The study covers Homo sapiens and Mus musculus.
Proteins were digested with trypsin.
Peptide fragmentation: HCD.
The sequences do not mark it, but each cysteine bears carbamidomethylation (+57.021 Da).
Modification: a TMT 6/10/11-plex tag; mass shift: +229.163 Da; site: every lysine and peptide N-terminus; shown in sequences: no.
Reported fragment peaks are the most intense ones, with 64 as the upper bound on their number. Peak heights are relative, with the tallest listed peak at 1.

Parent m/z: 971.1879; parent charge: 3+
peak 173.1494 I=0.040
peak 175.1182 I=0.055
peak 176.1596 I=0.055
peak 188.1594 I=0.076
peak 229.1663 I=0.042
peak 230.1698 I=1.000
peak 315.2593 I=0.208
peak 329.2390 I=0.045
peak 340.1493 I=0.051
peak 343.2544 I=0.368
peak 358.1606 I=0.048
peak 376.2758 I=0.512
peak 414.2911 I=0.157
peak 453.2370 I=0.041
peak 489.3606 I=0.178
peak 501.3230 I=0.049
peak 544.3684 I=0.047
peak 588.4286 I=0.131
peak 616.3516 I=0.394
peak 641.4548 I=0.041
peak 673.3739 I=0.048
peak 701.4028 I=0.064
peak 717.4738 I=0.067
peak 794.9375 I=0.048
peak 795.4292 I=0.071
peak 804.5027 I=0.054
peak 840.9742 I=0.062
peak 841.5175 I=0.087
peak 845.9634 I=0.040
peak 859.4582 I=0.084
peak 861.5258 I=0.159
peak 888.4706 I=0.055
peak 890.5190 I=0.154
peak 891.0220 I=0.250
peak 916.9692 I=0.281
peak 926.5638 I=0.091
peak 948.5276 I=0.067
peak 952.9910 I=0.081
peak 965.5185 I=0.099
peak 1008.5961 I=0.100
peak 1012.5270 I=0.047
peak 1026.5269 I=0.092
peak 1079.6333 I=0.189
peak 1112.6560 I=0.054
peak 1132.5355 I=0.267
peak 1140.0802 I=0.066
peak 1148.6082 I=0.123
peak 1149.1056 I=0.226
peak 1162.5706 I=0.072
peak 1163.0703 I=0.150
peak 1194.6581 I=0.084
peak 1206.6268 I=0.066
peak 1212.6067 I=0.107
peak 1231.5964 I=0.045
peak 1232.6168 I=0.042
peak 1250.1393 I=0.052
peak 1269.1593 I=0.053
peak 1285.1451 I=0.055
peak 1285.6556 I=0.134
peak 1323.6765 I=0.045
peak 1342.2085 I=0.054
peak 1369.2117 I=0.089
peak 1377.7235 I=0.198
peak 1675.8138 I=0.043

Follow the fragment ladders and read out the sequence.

The neutral mass is 2910.542 Da for the 3+ precursor at m/z 971.1879.

y-ion series, C-terminus onward, starting at 19.018 (water plus a proton):
y1 376.2758: +357.2580 = K(+229.16)
y2 489.3606: +113.0848 = L/I
y3 588.4286: +99.0680 = V
y4 717.4738: +129.0452 = E
y5 804.5027: +87.0289 = S
y6 861.5258: +57.0231 = G
y7 1008.5961: +147.0703 = F
y8 1079.6333: +71.0372 = A
y9 1194.6581: +115.0248 = D
Delta mass, final y ion to intact peptide (MH+): 1716.89 = an unassigned stretch

b series, read from the N-terminus, starting from a proton (1.007):
b1 343.2544: +342.2471 = L/I with the terminal +229.16
b2 414.2911: +71.0367 = A
b3 501.3230: +87.0319 = S
b4 616.3516: +115.0286 = D
b5 673.3739: +57.0223 = G
b7 888.4706: +215.0967 = perhaps N + T, or Q + S (order unknown)
b9 1132.5355: +244.0649 = perhaps D + E (order unknown)
b10 1231.5964: +99.0609 = V

b 1231.5964 plus y 1194.6581 differs from the neutral mass plus two protons by 486.30 = perhaps E + K(+229.16) (order unknown)

The steps fix LASDG[215.0967 Da][244.0649 Da]V[486.30 Da]DAFGSEVLK, where a mass stands for residues that they leave open. Leu and Ile weigh the same, so both are written L.

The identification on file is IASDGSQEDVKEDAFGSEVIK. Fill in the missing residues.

- SQ: calculated 215.091, observed 215.0967
- ED: calculated 244.070, observed 244.0649
- K[TMT6plex]E: calculated 486.300, observed 486.30
Peptide mass: 2910.543 Da (calculated).

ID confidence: high, 99%
Fragment matches: {"y1": 376.2758, "y2": 489.3606, "y3": 588.4286, "y4": 717.4738, "y5": 804.5027, "y6": 861.5258, "y7": 1008.5961, "y8": 1079.6333, "y9": 1194.6581, "y11 2+": 840.9742, "y12 2+": 890.5190, "y17 2+": 1148.6082, "y20 2+": 1285.1451, "b1": 343.2544, "b2": 414.2911, "b3": 501.3230, "b4": 616.3516, "b5": 673.3739, "b7": 888.4706, "b9": 1132.5355, "b10": 1231.5964, "b11 2+": 794.9375, "b12 2+": 859.4582, "b13 2+": 916.9692, "b18 2+": 1162.5706, "a1": 315.2593, "precursor-NH3 3+": 965.5185, "int(EDVK)": 701.4028, "tag ion": 230.1698, "y12 2+ 13C": 891.0220, "y17 2+ 13C": 1149.1056, "b18 2+ 13C": 1163.0703, "y20 2+ 13C": 1285.6556}